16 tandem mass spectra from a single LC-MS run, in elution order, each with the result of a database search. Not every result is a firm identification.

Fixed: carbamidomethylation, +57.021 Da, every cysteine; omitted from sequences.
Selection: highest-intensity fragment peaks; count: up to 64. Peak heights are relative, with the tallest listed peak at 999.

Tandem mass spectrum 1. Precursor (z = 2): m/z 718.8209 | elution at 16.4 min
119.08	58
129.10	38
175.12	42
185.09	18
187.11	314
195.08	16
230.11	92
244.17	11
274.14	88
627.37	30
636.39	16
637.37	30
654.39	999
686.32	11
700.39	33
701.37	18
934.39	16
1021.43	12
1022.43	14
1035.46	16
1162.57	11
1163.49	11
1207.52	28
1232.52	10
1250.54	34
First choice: TQSSDGKAQ[Deamidated]MQSPA, probability 0.65; TQSSDGKAQMQ[Deamidated]SPA, probability 0.15; another sequence or form, probability 0.20
Same sequence; the site is what is uncertain.
Precursor neutral mass: 1435.627 Da
Marked peaks (top candidate): 187.11: y2, 230.11: b2, 274.14: y3, 1163.49: b11, 1207.52: y12, 1232.52: b12-H2O, 1250.54: b12

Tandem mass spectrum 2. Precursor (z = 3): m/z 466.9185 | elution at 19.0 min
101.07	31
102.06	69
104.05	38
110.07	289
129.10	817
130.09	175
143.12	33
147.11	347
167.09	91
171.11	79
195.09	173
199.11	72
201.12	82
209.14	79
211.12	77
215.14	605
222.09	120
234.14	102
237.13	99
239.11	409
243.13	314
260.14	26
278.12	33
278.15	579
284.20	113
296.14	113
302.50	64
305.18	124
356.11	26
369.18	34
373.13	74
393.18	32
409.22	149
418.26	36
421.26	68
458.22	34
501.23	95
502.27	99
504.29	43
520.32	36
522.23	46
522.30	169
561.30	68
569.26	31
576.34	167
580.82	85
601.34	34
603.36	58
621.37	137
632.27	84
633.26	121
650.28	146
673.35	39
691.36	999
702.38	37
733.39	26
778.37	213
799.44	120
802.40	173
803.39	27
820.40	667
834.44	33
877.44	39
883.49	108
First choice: THGLLVKQEDMK, probability 0.99
Modified residues: none
Cleavages seen: 9 of 11
Precursor neutral mass: 1397.734 Da
Marked peaks: 101.07: immonium Q, 102.06: immonium E, 104.05: immonium M, 110.07: immonium H, 129.10: y1-H2O, 130.09: y1-NH3, 147.11: y1, 211.12: a2, 239.11: b2, 260.14: y2-H2O, 278.12: b3-H2O, 278.15: y2, 284.20: internal GLL, 296.14: b3, 373.13: internal QED, 393.18: y3, 409.22: b4, 421.26: internal HGLL, 501.23: internal KQED, 504.29: b5-H2O, 522.30: b5, 561.30: b10 2+, 580.82: y10 2+, 603.36: b6-H2O, 621.37: b6, 632.27: y5-H2O, 633.26: y5-NH3, 650.28: y5, 877.44: y7

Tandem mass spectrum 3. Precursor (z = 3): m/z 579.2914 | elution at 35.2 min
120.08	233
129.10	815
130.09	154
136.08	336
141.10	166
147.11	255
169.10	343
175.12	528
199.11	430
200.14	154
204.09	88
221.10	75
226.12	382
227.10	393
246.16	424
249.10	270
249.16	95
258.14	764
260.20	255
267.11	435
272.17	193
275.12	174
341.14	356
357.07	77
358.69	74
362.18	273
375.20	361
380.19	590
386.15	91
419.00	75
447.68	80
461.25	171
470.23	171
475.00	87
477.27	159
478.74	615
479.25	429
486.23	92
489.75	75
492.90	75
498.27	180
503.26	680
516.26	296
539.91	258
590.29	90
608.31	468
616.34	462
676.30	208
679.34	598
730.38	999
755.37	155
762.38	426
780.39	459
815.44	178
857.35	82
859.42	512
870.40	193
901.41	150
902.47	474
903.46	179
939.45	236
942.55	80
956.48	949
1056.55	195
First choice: EHLVQ[Deamidated]ATPENLQEAR, probability 0.99
Modified residues: deamidation on Q5
Cleavages seen: 12 of 14
Precursor neutral mass: 1734.852 Da
Marked peaks: 175.12: y1, 199.11: internal TP, 227.10: internal PE, 246.16: y2, 249.10: b2-H2O, 267.11: b2, 341.14: internal PEN, 362.18: b3-H2O, 375.20: y3, 380.19: b3, 461.25: b4-H2O, 470.23: y8-NH3 2+, 478.74: y8 2+, 486.23: y4-NH3, 503.26: y4, 590.29: b5-H2O, 608.31: b5, 616.34: y5, 679.34: b6, 730.38: y6, 762.38: b7-H2O, 780.39: b7, 859.42: y7, 939.45: y8-NH3, 956.48: y8

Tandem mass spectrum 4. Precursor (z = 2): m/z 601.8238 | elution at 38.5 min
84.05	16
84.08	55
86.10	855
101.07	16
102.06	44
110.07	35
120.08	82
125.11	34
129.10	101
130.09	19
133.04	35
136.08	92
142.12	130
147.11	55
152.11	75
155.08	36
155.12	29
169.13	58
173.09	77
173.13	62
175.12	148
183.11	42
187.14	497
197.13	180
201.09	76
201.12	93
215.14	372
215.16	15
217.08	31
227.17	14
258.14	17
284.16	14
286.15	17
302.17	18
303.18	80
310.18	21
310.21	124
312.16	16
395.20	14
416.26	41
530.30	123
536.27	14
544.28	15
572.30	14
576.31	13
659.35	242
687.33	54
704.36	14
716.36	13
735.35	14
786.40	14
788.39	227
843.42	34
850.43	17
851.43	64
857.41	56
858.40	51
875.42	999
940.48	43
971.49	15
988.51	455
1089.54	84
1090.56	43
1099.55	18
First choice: LTISEQ[Deamidated]NIQR, probability 0.99
Modified residues: deamidation on Q6
Cleavages seen: 8 of 9
Precursor neutral mass: 1201.633 Da
Marked peaks: 84.05: immonium E-H2O, 86.10: immonium L/I, 101.07: immonium Q, 102.06: immonium E, 173.13: internal IS-CO, 175.12: y1, 183.11: internal IS-H2O, 187.14: a2, 197.13: b2-H2O, 201.12: internal IS, 215.14: b2, 217.08: internal SE, 284.16: internal TIS-H2O, 286.15: y2-NH3, 302.17: internal TIS, 303.18: y2, 310.21: b3-H2O, 416.26: y3, 530.30: y4, 536.27: y9-H2O 2+, 659.35: y5, 788.39: y6, 857.41: y7-H2O, 875.42: y7, 988.51: y8

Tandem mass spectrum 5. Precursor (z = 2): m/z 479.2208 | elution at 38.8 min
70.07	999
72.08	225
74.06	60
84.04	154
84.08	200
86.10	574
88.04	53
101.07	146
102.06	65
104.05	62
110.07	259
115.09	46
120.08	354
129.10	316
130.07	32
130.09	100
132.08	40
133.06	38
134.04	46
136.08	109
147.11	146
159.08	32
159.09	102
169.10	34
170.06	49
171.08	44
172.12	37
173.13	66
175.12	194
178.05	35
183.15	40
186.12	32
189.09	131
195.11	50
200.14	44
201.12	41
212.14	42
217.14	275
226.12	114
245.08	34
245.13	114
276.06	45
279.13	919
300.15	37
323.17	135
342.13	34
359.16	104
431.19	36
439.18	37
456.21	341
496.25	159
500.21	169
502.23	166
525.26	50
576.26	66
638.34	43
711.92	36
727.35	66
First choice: MLADAPPQD, probability 0.70; another sequence or form, probability 0.30
Precursor neutral mass: 956.427 Da
Marked peaks: 70.07: immonium P, 84.04: immonium Q-NH3, 86.10: immonium L/I, 88.04: immonium D, 101.07: immonium Q, 104.05: immonium M, 134.04: y1, 217.14: a2, 245.08: y2-NH3, 245.13: b2, 323.17: internal PPQ, 342.13: y3-NH3, 359.16: y3, 431.19: b4, 439.18: y4-NH3, 456.21: y4, 502.23: b5

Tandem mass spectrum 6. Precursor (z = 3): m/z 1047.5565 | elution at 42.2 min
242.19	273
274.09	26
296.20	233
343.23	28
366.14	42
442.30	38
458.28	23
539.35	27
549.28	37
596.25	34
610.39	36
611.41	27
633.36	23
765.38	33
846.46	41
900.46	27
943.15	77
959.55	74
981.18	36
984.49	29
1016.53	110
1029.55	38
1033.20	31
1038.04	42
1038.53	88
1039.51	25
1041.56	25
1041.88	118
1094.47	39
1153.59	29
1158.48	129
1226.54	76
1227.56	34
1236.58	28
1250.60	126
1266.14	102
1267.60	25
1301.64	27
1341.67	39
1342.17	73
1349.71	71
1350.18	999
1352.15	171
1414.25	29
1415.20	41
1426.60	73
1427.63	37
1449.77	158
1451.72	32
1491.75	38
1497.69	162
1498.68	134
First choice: VTIKPAPETEKRPQ[Deamidated]DAKNTMILEICTR, probability 0.70; VTIKPAPETEKR[Deamidated]PQDAKNTMILEICTR, probability 0.10; another sequence or form, probability 0.20
Same sequence; the site is what is uncertain.
Precursor neutral mass: 3139.648 Da
Marked peaks (top candidate): 242.19: internal IK, 296.20: b3-H2O, 343.23: internal TIK, 442.30: b4, 539.35: b5, 549.28: y4, 610.39: b6, 846.46: b15 2+, 943.15: y24 3+, 1038.04: y17 2+, 1041.56: precursor-H2O 3+, 1041.88: precursor-NH3 3+, 1266.14: y21 2+, 1301.64: y22 2+, 1341.67: y23-NH3 2+, 1342.17: y23-NH3 2+ isotope, 1350.18: y23 2+, 1414.25: y24 2+, 1449.77: y12

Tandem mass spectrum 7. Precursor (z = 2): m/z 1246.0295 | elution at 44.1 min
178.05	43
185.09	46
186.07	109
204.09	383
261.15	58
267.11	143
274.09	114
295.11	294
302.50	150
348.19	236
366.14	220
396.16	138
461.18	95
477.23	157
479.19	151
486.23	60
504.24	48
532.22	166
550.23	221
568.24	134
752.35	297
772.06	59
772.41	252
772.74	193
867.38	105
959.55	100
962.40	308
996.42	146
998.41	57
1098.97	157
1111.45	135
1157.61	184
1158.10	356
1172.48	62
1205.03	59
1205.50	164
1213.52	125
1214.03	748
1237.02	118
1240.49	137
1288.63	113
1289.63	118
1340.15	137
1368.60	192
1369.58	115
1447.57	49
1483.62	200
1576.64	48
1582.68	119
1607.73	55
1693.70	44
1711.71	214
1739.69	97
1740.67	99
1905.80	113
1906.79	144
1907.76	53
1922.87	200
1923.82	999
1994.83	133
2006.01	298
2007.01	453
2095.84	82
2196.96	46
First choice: M[Oxidation]FTTAPDQ[Deamidated]VDKEDEDFQESNK, probability 0.98
Modified residues: oxidation on M1 and deamidation on Q8
Cleavages seen: 14 of 20
Precursor neutral mass: 2490.044 Da
Marked peaks: 261.15: y2, 267.11: a2, 295.11: b2, 348.19: y3, 396.16: b3, 477.23: y4, 479.19: b4-H2O, 550.23: b5-H2O, 568.24: b5, 752.35: y6, 867.38: y7, 962.40: y16 2+, 996.42: y8, 1098.97: y19 2+, 1111.45: y9, 1237.02: precursor-H2O 2+, 1240.49: y10, 1582.68: y13, 1693.70: y14-H2O, 1711.71: y14, 1739.69: b15, 1905.80: y16-H2O, 1906.79: y16-H2O isotope, 1994.83: y17

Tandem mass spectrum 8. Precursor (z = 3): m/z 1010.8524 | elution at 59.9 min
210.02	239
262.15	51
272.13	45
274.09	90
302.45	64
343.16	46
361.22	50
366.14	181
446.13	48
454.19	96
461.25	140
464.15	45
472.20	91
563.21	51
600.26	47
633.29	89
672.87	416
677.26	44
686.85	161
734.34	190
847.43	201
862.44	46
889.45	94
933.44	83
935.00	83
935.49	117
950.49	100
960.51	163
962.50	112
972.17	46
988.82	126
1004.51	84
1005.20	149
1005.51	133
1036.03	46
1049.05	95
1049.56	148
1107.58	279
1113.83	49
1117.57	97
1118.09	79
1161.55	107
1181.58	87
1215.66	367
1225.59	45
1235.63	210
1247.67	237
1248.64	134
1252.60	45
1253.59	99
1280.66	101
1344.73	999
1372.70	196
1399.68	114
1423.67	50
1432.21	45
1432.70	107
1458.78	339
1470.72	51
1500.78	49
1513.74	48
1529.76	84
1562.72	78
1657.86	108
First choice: N[Deamidated]GVAQEPVHLDSPAIKHQFLLTGDTQGR with an M+1 precursor, probability 0.90
Modified residues: deamidation on N1
Cleavages seen: 14 of 27
Precursor neutral mass: 3029.535 Da (M+1 peak)
Marked peaks: 272.13: b3, 343.16: b4, 454.19: b5-NH3, 461.25: y4, 600.26: b6, 633.29: y6, 686.85: y12 2+, 734.34: y7, 847.43: y8, 889.45: b17-NH3 2+, 933.44: b9, 935.00: y17 2+, 935.49: y17 2+ isotope, 960.51: y9, 1004.51: precursor-H2O 3+, 1049.05: y19 2+, 1049.56: y19 2+ isotope, 1107.58: y10, 1161.55: b11, 1215.66: y22 2+, 1235.63: y11, 1372.70: y12, 1500.78: y13, 1529.76: b15, 1657.86: b16

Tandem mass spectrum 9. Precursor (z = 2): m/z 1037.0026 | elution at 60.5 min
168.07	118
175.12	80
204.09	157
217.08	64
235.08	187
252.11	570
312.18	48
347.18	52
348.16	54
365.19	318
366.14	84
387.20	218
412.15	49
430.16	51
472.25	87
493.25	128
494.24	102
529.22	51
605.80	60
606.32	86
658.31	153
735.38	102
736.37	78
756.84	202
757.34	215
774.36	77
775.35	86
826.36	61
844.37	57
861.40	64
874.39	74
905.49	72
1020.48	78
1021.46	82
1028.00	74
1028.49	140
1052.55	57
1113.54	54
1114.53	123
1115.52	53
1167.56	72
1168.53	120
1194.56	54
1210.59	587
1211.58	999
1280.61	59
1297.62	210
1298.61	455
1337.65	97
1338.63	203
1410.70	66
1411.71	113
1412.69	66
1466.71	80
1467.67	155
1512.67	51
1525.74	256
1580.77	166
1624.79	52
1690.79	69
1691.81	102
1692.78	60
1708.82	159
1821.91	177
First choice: NHLQLEGLFFTN[Deamidated]GEHTSK, probability 0.99
Modified residues: deamidation on N12
Cleavages seen: 10 of 17
Precursor neutral mass: 2071.991 Da
Marked peaks: 235.08: b2-NH3, 252.11: b2, 347.18: b3-H2O, 348.16: b3-NH3, 365.19: b3, 472.25: y4, 493.25: b4, 658.31: y6, 735.38: b6, 861.40: b15-NH3 2+, 874.39: y8, 905.49: b8, 1021.46: y9, 1028.00: precursor-H2O 2+, 1028.49: precursor-NH3 2+, 1052.55: b9, 1168.53: y10, 1338.63: y12, 1467.67: y13, 1580.77: y14, 1690.79: y15-H2O, 1691.81: y15-NH3, 1708.82: y15, 1821.91: y16

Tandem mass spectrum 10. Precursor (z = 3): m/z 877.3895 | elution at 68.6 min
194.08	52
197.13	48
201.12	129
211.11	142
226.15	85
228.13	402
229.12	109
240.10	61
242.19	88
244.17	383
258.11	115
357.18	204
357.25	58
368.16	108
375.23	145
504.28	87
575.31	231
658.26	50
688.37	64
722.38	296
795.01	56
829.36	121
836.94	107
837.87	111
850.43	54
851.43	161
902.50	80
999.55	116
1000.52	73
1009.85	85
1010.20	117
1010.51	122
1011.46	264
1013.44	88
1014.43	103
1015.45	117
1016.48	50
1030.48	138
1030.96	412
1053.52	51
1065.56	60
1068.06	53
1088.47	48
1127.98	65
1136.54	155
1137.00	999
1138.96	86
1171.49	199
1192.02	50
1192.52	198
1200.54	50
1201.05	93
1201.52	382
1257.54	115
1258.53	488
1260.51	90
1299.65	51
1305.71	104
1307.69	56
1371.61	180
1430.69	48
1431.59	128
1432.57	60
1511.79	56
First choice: no reliable match
Precursor neutral mass: 2629.147 Da

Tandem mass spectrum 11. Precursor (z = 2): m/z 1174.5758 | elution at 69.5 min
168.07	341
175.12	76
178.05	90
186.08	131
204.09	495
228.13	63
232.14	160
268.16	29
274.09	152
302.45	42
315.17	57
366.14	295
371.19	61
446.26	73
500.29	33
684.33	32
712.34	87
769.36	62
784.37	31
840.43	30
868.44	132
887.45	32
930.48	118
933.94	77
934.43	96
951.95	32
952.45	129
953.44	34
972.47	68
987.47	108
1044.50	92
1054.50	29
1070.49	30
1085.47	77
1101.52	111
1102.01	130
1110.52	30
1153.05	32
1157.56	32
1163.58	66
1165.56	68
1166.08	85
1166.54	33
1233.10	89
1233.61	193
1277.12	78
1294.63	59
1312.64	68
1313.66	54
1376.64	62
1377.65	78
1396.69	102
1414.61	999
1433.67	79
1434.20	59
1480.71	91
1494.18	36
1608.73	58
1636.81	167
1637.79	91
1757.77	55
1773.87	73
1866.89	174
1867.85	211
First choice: no peptide assigned
Precursor neutral mass: 2347.137 Da

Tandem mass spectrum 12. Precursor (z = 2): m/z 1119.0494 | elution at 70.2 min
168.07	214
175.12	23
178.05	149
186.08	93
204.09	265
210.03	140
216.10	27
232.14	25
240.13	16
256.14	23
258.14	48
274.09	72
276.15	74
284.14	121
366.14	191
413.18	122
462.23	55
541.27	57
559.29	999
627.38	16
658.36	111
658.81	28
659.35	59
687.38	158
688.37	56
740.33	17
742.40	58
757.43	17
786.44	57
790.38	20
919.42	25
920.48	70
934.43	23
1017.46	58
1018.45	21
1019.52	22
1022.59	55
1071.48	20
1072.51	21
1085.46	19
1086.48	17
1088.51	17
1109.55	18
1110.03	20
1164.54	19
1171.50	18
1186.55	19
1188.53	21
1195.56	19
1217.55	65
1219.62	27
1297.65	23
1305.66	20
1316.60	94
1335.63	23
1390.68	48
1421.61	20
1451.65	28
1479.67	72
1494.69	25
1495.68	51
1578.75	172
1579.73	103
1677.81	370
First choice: KLGQSLDCN[Deamidated]AEVYVVPWEK with an M+1 precursor, probability 0.85; another sequence or form, probability 0.15
Modified residues: deamidation on N9
Cleavages seen: 11 of 18
Precursor neutral mass: 2236.084 Da (M+1 peak)
Marked peaks: 216.10: internal QS, 256.14: internal PW-CO, 258.14: y2-H2O, 276.15: y2, 284.14: internal PW, 413.18: internal PWE, 462.23: y3, 541.27: y4-H2O, 559.29: y4, 627.38: b6, 658.36: y5, 658.81: b12 2+, 740.33: b13 2+, 742.40: b7, 757.43: y6, 920.48: y7, 1017.46: b9, 1071.48: b10-NH3, 1088.51: b10, 1109.55: precursor-H2O 2+, 1110.03: precursor-NH3 2+, 1217.55: b11, 1219.62: y10, 1316.60: b12, 1479.67: b13, 1494.69: y12, 1578.75: b14, 1677.81: b15

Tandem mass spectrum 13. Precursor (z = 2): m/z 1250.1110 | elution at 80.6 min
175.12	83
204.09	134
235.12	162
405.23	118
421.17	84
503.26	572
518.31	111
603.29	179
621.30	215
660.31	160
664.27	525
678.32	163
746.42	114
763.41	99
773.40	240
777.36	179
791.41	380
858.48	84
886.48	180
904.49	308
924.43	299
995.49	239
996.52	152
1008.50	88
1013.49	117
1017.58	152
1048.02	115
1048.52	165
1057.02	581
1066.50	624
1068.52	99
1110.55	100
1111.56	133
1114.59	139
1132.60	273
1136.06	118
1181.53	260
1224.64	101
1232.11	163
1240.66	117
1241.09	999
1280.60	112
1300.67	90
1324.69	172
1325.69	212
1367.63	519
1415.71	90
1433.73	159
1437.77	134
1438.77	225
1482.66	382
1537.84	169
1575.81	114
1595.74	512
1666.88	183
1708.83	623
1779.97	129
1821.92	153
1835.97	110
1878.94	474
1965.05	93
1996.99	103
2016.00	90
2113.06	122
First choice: no confident match
Precursor neutral mass: 2498.207 Da

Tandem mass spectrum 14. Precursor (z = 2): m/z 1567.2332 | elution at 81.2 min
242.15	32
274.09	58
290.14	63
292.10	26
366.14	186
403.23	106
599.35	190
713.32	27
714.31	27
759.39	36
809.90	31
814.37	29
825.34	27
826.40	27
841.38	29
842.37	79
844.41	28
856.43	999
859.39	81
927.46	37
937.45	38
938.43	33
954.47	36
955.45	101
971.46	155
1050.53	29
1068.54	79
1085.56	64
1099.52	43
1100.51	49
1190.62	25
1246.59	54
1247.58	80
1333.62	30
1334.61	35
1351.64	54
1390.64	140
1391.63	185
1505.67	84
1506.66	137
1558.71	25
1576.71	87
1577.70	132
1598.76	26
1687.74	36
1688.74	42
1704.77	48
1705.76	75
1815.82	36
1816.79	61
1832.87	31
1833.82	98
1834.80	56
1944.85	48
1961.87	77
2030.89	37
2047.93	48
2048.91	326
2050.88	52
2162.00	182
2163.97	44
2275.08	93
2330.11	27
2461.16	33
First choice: LQETSNWLLSQQQ[Deamidated]ADGSFQDPCPVLDR, probability 0.45; LQETSNWLLSQQ[Deamidated]QADGSFQDPCPVLDR, probability 0.35; LQETSNWLLSQQQADGSFQ[Deamidated]DPCPVLDR, probability 0.10
Same sequence; the site is what is uncertain.
Precursor neutral mass: 3132.452 Da
Marked peaks (top candidate): 242.15: b2, 290.14: y2, 403.23: y3, 599.35: y5, 759.39: y6, 841.38: b7-H2O, 842.37: b7-NH3, 856.43: y7, 859.39: b7, 954.47: b8-H2O, 955.45: b8-NH3, 971.46: y8, 1068.54: b9-NH3, 1085.56: b9, 1099.52: y9, 1246.59: y10, 1247.58: y10 isotope, 1333.62: y11, 1390.64: y12, 1391.63: y12 isotope, 1505.67: y13, 1558.71: precursor-NH3 2+, 1576.71: y14, 1687.74: y15-H2O, 1688.74: y15-NH3, 1705.76: y15, 1815.82: y16-H2O, 1816.79: y16-NH3, 1833.82: y16, 1944.85: y17-NH3, 1961.87: y17, 2030.89: y18-H2O, 2048.91: y18, 2162.00: y19, 2275.08: y20, 2461.16: y21

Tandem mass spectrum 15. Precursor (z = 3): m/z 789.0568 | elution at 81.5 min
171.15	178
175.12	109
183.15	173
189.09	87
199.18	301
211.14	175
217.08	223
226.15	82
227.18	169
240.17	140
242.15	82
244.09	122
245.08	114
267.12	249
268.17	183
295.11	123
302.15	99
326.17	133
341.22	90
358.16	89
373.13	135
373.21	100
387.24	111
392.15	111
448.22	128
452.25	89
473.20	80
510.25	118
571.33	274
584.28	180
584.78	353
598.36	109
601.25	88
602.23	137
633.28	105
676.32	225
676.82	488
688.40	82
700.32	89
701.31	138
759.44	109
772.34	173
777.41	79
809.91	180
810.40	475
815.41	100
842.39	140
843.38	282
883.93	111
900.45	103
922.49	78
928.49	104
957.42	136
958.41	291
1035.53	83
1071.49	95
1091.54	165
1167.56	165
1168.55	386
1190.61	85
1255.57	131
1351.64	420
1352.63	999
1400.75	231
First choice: unidentified
Precursor neutral mass: 2364.149 Da

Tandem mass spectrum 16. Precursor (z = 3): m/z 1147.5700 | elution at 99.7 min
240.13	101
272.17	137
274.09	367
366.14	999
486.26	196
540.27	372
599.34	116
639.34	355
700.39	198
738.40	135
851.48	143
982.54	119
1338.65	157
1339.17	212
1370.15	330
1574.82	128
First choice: VEKELTPEVLQEWLDELEEM[Oxidation]MLVVHMPR with an M+2 precursor, probability 0.45; VEKELTPEVLQEW[Oxidation]LDELEEMMLVVHMPR with an M+2 precursor, probability 0.30; VEKELTPEVLQEWLDELEEMM[Oxidation]LVVHMPR with an M+2 precursor, probability 0.10; another sequence or form, probability 0.15
Same sequence; the site is what is uncertain.
Precursor neutral mass: 3439.688 Da (M+2 peak)
Marked peaks (top candidate): 272.17: y2, 486.26: b4, 540.27: y4, 599.34: b5, 639.34: y5, 700.39: b6, 738.40: y6, 851.48: y7, 982.54: y8, 1370.15: y22 2+

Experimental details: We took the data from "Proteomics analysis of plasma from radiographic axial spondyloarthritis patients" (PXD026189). The sample was taken from Homo sapiens. Sample conditions: material: depleted plasma; treatment: adalimumab; clinical group: axial spondyloarthritis, non-responder. Enzyme: trypsin. Acquisition was done on Q Exactive HF.